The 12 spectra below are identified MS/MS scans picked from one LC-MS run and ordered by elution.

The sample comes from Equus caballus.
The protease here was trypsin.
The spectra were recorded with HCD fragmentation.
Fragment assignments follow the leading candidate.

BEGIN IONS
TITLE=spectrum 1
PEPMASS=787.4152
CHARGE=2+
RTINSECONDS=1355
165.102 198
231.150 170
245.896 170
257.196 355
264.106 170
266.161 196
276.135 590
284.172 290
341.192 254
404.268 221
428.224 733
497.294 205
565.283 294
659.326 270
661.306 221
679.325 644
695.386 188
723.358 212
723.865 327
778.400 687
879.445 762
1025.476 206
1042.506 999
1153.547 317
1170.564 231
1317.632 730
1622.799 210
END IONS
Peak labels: 1042.51 = y9, 879.45 = y8, 428.22 = y4, 1317.63 = y11, 778.40 = y7, 679.33 = y6, 276.14 = internal-FQ, 257.20 = b2, 1153.55 = y10-NH3, 565.28 = y5, 284.17 = y2, 659.33 = y11^2, 341.19 = y3, 1170.56 = y10, 404.27 = b3, 1025.48 = y9-NH3, 266.16 = y2-H2O, 695.39 = b5
Putative peptide: KKFQYTVNHSGHK
Posterior probability: 99%
Matched intensity: 81%

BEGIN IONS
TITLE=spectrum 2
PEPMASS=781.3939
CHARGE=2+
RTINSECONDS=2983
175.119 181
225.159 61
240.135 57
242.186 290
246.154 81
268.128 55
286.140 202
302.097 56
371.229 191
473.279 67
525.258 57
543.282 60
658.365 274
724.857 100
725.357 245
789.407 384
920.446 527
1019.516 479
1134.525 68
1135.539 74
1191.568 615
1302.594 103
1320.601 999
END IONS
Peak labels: 1320.60 = y12, 1191.57 = y11, 920.45 = y8, 1019.52 = y9, 789.41 = y7, 242.19 = b2, 658.37 = y6, 371.23 = b3, 175.12 = y1, 1302.59 = y12-H2O, 724.86 = y13^2, 246.15 = y2, 1134.53 = y10, 473.28 = y4, 225.16 = b2-NH3, 543.28 = b5, 525.26 = b5-H2O, 302.10 = internal-EGD
Putative peptide: LKEGDVMMGQQVAR
Posterior probability: 99%
Matched intensity: 88%

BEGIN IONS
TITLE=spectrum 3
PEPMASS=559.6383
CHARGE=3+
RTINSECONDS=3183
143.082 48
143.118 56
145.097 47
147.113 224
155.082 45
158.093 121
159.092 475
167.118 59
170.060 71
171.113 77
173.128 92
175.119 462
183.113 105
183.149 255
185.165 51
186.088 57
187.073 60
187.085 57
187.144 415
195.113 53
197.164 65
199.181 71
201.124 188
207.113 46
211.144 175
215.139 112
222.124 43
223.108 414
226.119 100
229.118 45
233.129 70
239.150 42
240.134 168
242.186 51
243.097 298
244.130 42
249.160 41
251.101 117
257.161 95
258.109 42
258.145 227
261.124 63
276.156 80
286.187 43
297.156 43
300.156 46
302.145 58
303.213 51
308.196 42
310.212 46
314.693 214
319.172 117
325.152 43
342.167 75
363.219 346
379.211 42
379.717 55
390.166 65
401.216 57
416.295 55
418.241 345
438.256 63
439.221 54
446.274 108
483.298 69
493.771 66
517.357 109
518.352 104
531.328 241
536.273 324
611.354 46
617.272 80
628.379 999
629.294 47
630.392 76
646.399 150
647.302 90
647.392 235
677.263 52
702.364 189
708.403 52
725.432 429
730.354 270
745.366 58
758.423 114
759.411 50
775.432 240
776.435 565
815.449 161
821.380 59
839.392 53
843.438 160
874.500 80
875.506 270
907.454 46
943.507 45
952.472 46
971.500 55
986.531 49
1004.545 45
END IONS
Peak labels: 628.38 = y6, 175.12 = y1, 725.43 = y7, 223.11 = a2, 363.22 = y7^2, 418.24 = y4, 531.33 = y5, 314.69 = y6^2, 158.09 = y1-NH3, 319.17 = y3, 251.10 = b2, 226.12 = internal-VGS-H2O, 257.16 = y5-H2O^2, 821.38 = b8-H2O, 302.15 = y3-NH3, 401.22 = y4-NH3, 839.39 = b8, 708.40 = y7-NH3, 310.21 = internal-PIV, 952.47 = b9, 611.35 = y6-NH3, 308.20 = internal-LPP, 244.13 = internal-VGS
Putative peptide: SYGQKTSSLPPIVGSR
Posterior probability: 99%
Matched intensity: 34%

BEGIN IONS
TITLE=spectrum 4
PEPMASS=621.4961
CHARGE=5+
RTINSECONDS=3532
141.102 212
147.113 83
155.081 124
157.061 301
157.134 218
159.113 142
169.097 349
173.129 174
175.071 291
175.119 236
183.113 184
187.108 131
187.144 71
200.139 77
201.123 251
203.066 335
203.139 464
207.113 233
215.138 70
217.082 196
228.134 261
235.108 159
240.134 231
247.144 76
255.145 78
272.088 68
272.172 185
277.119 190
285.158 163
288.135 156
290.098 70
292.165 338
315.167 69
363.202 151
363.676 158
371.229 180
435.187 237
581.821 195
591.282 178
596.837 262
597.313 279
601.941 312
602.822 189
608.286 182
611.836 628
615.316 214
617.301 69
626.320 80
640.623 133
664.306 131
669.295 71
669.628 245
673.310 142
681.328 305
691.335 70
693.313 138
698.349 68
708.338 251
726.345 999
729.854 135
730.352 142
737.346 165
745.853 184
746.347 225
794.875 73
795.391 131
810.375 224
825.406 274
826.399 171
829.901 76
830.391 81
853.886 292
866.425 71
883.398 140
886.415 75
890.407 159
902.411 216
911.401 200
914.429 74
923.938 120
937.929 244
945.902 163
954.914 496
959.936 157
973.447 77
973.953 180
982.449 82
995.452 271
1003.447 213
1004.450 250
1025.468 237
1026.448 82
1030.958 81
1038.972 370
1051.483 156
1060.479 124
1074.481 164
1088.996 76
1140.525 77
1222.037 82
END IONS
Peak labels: 726.35 = b6, 203.14 = y2, 292.17 = b2, 825.41 = b7, 708.34 = b6-H2O, 371.23 = y4, 363.68 = b6^2, 363.20 = b3, 914.43 = y24^3, 698.35 = a6
Putative peptide: YKASFEVSDSEELEHVHHRGHEEPAAI
Posterior probability: 90%
Matched intensity: 16%

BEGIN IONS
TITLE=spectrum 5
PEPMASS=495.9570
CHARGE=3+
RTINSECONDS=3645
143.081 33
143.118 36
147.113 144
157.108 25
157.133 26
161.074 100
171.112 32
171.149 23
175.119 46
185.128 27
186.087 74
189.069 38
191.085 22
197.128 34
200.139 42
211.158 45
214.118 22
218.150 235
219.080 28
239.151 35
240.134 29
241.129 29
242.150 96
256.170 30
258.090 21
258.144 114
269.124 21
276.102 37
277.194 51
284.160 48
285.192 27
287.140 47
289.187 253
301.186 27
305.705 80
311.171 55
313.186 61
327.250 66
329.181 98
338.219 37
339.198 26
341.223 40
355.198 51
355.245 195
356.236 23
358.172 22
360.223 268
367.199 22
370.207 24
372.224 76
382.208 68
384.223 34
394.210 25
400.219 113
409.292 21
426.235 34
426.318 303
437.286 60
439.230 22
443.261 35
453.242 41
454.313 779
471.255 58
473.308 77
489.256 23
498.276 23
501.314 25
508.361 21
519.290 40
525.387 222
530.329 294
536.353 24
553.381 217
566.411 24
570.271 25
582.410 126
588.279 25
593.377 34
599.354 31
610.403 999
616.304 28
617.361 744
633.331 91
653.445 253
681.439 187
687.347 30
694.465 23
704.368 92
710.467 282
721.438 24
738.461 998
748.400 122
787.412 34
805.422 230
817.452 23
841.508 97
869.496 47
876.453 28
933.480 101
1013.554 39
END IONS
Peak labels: 610.40 = b6, 738.46 = b8, 454.31 = b4, 617.36 = y7, 426.32 = a4, 530.33 = y6, 710.47 = a8, 360.22 = y4, 653.45 = a7, 289.19 = y3, 218.15 = y2, 805.42 = y9, 525.39 = a5, 553.38 = b5, 355.25 = b3, 681.44 = b7, 147.11 = y1, 582.41 = a6, 748.40 = y8, 258.14 = internal-SGL, 933.48 = y11, 161.07 = internal-GM-CO, 329.18 = internal-SGLA, 841.51 = a9, 242.15 = internal-GLA, 305.71 = b6^2, 473.31 = y5, 186.09 = internal-GAG, 327.25 = a3, 313.19 = internal-GLAA, 437.29 = b4-NH3, 277.19 = b5^2, 869.50 = b9, 200.14 = y2-H2O, 341.22 = b7^2, 1013.55 = b11, 189.07 = internal-GM, 276.10 = internal-GMS, 338.22 = b3-NH3, 143.12 = internal-GL-CO, 239.15 = b2-NH3, 593.38 = b6-NH3, 787.41 = y9-H2O, 143.08 = internal-AA, 171.11 = internal-GL, 599.35 = y7-H2O, 240.13 = internal-SGL-H2O, 876.45 = y10, 219.08 = internal-MS, 185.13 = internal-LA, 157.13 = internal-LA-CO, 394.21 = y9-H2O^2, 721.44 = b8-NH3, 536.35 = b5-NH3, 498.28 = b11-H2O^2, 214.12 = internal-AAA, 191.09 = internal-MS-CO, 258.09 = internal-GMS-H2O
Putative peptide: RVVVVGAGMSGLAAAK
Posterior probability: 99%
Matched intensity: 85%

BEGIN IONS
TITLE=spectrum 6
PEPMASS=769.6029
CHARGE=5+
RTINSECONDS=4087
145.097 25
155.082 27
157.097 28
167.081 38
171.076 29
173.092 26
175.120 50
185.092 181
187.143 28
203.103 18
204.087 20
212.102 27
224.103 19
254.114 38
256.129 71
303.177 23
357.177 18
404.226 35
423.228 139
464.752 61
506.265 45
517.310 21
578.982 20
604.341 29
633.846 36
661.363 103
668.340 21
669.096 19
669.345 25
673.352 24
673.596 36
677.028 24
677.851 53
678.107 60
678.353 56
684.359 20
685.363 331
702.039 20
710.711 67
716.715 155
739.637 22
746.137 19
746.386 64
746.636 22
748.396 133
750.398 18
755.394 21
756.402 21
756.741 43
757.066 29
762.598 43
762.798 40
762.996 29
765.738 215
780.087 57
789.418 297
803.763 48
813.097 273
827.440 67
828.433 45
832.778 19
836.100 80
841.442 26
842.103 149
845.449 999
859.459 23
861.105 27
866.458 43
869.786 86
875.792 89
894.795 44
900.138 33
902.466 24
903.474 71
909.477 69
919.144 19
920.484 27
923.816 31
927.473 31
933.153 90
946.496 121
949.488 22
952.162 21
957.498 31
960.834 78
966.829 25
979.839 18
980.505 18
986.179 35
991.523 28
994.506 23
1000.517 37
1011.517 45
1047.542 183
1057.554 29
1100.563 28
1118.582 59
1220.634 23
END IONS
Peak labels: 845.45 = y9, 685.36 = b6, 789.42 = b24^3, 813.10 = b25^3, 765.74 = b23^3, 1047.54 = y11, 185.09 = internal-PS, 716.72 = b22^3, 842.10 = b26^3, 423.23 = y9^2, 748.40 = y8, 946.50 = y10, 661.36 = y7, 933.15 = b29^3, 875.79 = b27^3, 909.48 = b28^3, 827.44 = y9-H2O, 464.75 = b8^2, 1118.58 = y12, 175.12 = y1, 167.08 = internal-PS-H2O, 1000.52 = b31^3, 633.85 = b12^2, 404.23 = y4, 604.34 = y6, 157.10 = internal-PS-CO, 1100.56 = y12-H2O, 155.08 = internal-PG, 173.09 = internal-TA, 966.83 = b30^3, 145.10 = internal-TA-CO, 859.46 = b17-NH3^2, 303.18 = y3, 668.34 = b6-NH3, 517.31 = y5, 578.98 = b17^3, 203.10 = internal-TT
Putative peptide: RNVLSDSRPAVAPGSARPGASTFAASTTATTPSGSLTGAR
Posterior probability: 99%
Matched intensity: 66%

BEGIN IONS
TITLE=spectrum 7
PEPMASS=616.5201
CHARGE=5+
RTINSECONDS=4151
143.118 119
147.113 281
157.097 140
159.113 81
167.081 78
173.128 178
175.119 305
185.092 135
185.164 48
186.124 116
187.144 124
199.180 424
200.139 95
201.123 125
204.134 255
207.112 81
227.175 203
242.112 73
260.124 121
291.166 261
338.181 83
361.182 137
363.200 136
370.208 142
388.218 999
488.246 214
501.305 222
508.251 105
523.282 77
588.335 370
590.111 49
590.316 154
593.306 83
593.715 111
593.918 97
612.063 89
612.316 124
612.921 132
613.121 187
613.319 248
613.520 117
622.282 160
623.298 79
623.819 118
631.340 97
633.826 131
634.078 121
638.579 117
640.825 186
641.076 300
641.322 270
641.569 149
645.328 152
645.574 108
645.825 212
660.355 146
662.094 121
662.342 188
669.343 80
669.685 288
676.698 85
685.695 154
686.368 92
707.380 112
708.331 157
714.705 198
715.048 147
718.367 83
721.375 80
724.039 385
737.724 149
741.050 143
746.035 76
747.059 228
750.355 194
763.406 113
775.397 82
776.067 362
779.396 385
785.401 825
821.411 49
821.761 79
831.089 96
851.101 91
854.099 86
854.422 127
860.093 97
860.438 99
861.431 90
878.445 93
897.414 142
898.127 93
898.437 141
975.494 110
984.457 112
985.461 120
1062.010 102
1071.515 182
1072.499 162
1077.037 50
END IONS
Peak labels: 388.22 = y4, 785.40 = b21^3, 724.04 = b19^3, 588.34 = y6, 669.69 = b18^3, 147.11 = y1, 291.17 = y3, 204.13 = y2, 613.32 = p-NH3^5 13C, 501.31 = y5, 613.12 = p-NH3^5, 370.21 = y4-H2O, 363.20 = y7^2, 612.92 = p-H2O^5, 613.52 = p-NH3^5 13C2, 186.12 = y2-H2O, 707.38 = y7-H2O, 860.09 = b23^3, 831.09 = b22^3, 338.18 = internal-HSL, 523.28 = b15^3, 242.11 = internal-PSG, 1077.04 = b19-NH3^2
Putative peptide: DGIRGGVSITDRPSRYIYYPSHSLPSGK
Posterior probability: 90%
Matched intensity: 34%

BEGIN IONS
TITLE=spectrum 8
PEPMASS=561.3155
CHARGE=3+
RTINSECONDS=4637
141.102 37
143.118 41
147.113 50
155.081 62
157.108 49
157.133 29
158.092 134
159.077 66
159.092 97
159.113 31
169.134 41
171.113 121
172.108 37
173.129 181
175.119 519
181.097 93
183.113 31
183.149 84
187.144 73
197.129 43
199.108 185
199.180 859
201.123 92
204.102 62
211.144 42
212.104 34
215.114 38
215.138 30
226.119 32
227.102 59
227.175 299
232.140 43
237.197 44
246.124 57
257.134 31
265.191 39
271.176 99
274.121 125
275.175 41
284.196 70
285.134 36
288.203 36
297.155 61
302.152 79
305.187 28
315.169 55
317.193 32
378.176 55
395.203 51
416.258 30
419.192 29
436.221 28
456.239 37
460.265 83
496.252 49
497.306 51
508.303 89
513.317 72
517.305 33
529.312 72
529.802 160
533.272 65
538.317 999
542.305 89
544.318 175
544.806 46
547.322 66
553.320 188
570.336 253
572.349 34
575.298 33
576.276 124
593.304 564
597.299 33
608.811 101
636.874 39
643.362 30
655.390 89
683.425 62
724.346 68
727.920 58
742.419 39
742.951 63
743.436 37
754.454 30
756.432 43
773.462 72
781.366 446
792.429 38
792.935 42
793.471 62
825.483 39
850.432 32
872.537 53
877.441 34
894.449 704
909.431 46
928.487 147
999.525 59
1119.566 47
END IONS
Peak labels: 175.12 = y1, 570.34 = y5, 928.49 = b9, 158.09 = y1-NH3, 542.31 = b5, 655.39 = b6, 513.32 = y4, 683.43 = y6, 999.53 = b10, 157.11 = y1-H2O, 742.42 = b7, 456.24 = b9-NH3^2, 416.26 = y3, 754.45 = y7
Putative peptide: NRLSALSADALGPLQR
Posterior probability: 98%
Matched intensity: 15%
Likely also present: LILGMPTYGR, 2+, precursor 560.81. Ions: 227.18 = b2, 232.14 = y2, 395.20 = y3, 496.25 = y4, 593.30 = y5, 724.35 = y6, 781.37 = y7, 894.45 = y8

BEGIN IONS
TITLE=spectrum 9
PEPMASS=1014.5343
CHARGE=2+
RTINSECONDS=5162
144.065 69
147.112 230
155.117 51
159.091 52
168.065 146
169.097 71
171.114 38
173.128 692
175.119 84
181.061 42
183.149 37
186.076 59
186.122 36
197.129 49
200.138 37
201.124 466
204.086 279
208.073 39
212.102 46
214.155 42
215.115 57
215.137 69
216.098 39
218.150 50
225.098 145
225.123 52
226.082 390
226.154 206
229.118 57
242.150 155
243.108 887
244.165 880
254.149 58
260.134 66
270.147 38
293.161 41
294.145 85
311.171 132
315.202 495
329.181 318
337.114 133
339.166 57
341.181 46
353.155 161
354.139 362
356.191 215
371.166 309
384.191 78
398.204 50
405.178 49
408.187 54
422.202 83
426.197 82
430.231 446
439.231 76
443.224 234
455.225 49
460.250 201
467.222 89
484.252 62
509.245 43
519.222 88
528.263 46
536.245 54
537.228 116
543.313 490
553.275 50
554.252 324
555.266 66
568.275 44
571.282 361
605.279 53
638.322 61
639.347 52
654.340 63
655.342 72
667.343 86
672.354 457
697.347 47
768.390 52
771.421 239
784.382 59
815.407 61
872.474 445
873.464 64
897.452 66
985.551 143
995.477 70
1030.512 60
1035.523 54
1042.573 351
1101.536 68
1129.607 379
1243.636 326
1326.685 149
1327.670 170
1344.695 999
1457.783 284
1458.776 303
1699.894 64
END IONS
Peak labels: 1344.70 = y13, 243.11 = internal-QN, 244.17 = y2, 173.13 = a2, 315.20 = y3, 543.31 = y5, 201.12 = b2, 672.35 = y6, 430.23 = y4, 872.47 = y8, 1129.61 = y11, 571.28 = b5, 1042.57 = y10, 554.25 = b5-NH3, 329.18 = b3, 371.17 = internal-QNQ, 1458.78 = y14 13C, 1457.78 = y14, 771.42 = y7, 443.22 = b4, 147.11 = y1, 356.19 = internal-LQN, 226.15 = y2-H2O, 1327.67 = y13-NH3, 242.15 = internal-LQ, 1326.69 = y13-H2O, 985.55 = y9, 311.17 = b3-H2O, 667.34 = b6-NH3, 426.20 = b4-NH3, 169.10 = internal-AP, 215.14 = internal-IT, 1699.89 = y16, 654.34 = y6-H2O, 484.25 = internal-LQNQ, 215.12 = internal-QN-CO, 229.12 = internal-VE, 768.39 = b7-NH3, 553.28 = b5-H2O, 197.13 = internal-IT-H2O, 214.16 = internal-LQ-CO, 216.10 = internal-TN, 171.11 = internal-GL
Putative peptide: SLQNQITNSGLTVELDAPK
Posterior probability: 99%
Matched intensity: 70%

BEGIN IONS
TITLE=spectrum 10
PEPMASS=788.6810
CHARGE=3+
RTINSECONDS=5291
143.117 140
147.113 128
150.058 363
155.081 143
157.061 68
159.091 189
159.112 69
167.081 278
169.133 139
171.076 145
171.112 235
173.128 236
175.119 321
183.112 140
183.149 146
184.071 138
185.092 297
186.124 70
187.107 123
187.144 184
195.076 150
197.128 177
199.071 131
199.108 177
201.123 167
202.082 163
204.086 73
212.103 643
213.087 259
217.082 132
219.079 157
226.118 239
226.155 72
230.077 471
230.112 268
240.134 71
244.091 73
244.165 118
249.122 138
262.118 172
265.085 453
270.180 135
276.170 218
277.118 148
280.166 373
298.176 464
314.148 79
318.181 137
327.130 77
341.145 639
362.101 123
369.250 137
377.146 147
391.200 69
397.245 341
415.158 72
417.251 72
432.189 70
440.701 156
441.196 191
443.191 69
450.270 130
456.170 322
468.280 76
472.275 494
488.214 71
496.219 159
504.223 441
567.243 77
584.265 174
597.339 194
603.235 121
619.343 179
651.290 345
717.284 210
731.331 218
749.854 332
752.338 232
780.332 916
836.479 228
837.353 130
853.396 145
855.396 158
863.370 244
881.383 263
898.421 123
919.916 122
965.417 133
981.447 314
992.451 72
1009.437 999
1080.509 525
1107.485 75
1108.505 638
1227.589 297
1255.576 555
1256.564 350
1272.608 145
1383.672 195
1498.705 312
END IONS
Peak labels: 1009.44 = b8, 780.33 = b6, 341.15 = internal-PNE, 1108.51 = b9, 1255.58 = b10, 1080.51 = a9, 265.09 = y2, 504.22 = b4, 150.06 = y1, 651.29 = b5, 749.85 = b12^2, 456.17 = internal-DPNE, 981.45 = a8, 1498.71 = b12, 1227.59 = a10, 881.38 = b7, 863.37 = b7-H2O, 752.34 = a6, 717.28 = internal-PNEFND, 1383.67 = b11, 441.20 = b7^2, 496.22 = b8-H2O^2, 855.40 = b14^2, 377.15 = internal-FND, 362.10 = y3-NH3, 919.92 = b15^2, 327.13 = internal-DPN, 488.21 = internal-PNEF, 432.19 = b7-H2O^2, 391.20 = internal-FKD
Putative peptide: SRMEFETQVFKDPNEFNDM
Posterior probability: 99%
Matched intensity: 44%

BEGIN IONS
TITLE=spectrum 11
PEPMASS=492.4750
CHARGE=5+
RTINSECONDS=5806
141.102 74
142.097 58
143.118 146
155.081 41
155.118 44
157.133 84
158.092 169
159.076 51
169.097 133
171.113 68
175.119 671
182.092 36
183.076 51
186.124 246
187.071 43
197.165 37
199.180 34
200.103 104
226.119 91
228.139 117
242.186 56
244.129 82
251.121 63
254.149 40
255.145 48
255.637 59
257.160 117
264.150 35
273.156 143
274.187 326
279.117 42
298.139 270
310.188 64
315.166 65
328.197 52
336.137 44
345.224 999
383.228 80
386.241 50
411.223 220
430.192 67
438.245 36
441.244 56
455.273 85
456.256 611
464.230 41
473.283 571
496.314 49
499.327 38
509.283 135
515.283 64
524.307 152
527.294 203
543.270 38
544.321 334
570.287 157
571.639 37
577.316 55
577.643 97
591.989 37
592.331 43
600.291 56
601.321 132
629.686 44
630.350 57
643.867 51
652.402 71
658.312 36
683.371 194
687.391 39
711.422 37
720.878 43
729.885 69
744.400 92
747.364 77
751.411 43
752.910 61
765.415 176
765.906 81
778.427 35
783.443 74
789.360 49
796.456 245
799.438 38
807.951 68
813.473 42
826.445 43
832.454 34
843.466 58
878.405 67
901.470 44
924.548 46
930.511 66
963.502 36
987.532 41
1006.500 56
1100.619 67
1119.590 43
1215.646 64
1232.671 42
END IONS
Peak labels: 345.22 = y3, 175.12 = y1, 456.26 = y4-NH3, 473.28 = y4, 544.32 = y5, 274.19 = y2, 298.14 = internal-PAE, 186.12 = internal-GK, 796.46 = b8, 411.22 = internal-PAEL, 527.29 = y5-NH3, 683.37 = b7, 158.09 = y1-NH3, 570.29 = b6, 524.31 = internal-PAELL, 143.12 = internal-GI-CO, 273.16 = b3, 169.10 = internal-PA, 601.32 = b17^3, 257.16 = y2-NH3, 200.10 = internal-AQ, 577.64 = b16^3, 744.40 = b14^2, 455.27 = y4-H2O, 244.13 = internal-DK, 141.10 = internal-PA-CO, 652.40 = internal-PAELLK, 171.11 = internal-GI, 430.19 = internal-DKDA, 315.17 = internal-KDA, 251.12 = internal-MF-CO, 843.47 = y8, 441.24 = b5, 242.19 = internal-LK, 328.20 = y3-NH3, 159.08 = internal-DA-CO, 255.15 = b3-H2O, 924.55 = b9, 901.47 = b17^2, 336.14 = internal-MFG, 826.45 = y8-NH3, 187.07 = internal-DA, 279.12 = internal-MF, 464.23 = internal-KMFG, 799.44 = b15-H2O^2, 264.15 = y5-NH3^2
Putative peptide: SGKPAELLKMFGIDKDAIAQAVR
Posterior probability: 99%
Matched intensity: 71%

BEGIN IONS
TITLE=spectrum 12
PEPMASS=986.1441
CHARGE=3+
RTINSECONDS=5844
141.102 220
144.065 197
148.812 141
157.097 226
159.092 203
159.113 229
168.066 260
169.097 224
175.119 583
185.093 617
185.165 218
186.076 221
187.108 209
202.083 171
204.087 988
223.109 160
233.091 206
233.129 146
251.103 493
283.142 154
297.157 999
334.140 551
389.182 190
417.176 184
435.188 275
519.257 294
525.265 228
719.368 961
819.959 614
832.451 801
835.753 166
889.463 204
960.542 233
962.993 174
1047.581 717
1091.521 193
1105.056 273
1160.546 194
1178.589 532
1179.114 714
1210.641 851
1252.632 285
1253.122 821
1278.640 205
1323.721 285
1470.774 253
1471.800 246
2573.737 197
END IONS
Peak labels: 297.16 = internal-PAQ, 719.37 = y6, 1210.64 = y10, 832.45 = y7, 1047.58 = y9, 175.12 = y1, 334.14 = b3-H2O, 251.10 = b2, 519.26 = y4, 1323.72 = y11, 1252.63 = y22^2, 435.19 = b4-H2O, 1470.77 = y12, 960.54 = y8, 525.27 = internal-PAQLD, 169.10 = internal-PA, 141.10 = internal-PA-CO, 233.09 = b2-H2O, 889.46 = y15^2, 223.11 = a2
Putative peptide: YSTTPAQLDSDGSYFLYSKLTVETNR
Posterior probability: 90%
Matched intensity: 50%